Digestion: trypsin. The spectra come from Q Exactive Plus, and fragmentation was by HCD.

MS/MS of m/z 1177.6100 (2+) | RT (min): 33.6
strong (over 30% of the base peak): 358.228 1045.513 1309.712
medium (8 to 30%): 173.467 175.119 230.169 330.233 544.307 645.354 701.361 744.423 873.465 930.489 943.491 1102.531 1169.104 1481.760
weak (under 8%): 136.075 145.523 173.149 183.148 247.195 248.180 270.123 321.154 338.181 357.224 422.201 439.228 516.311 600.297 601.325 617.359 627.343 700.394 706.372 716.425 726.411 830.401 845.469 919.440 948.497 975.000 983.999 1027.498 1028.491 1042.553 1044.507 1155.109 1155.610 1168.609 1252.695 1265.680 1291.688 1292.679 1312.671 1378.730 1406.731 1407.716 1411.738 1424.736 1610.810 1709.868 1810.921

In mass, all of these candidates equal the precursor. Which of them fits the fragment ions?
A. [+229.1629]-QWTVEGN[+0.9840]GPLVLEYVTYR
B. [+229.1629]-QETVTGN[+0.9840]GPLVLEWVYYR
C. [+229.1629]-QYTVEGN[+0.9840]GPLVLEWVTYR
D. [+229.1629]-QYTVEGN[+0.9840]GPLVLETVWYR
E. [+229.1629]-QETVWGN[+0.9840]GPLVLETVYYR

Choice A, [+229.1629]-QWTVEGN[+0.9840]GPLVLEYVTYR. b and y ions matched: 24 for A, 4 for B, 4 for C, 3 for D and 17 for E.

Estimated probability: 0.99
Peak identities: immonium Y = 136.075; y1+ = 175.119; cleaved tag = 230.169; y2-NH3+ = 321.154; a1+ = 330.233; y2+ = 338.181; b1+ = 358.228; y3-NH3+ = 422.201; y3+ = 439.228; a2+ = 516.311; b2+ = 544.307; a3+ = 617.359; b3-H2O+ = 627.343; b3+ = 645.354; y5+ = 701.361; a4+ = 716.425; b4-H2O+ = 726.411; b4+ = 744.423; y6+ = 830.401; a5+ = 845.469; b5+ = 873.465; b6+ = 930.489; y7+ = 943.491; b7-H2O+ = 1027.498; b7-NH3+ = 1028.491; y8+ = 1042.553; b7+ = 1045.513; b8+ = 1102.531; precursor-H2O++ = 1168.609; precursor-NH3++ = 1169.104; y10+ = 1252.695; y11-NH3+ = 1292.679; y11+ = 1309.712; b10+ = 1312.671; y12-H2O+ = 1406.731; y12-NH3+ = 1407.716; b11+ = 1411.738; y12+ = 1424.736; y13+ = 1481.760; y14+ = 1610.810; y15+ = 1709.868; y16+ = 1810.921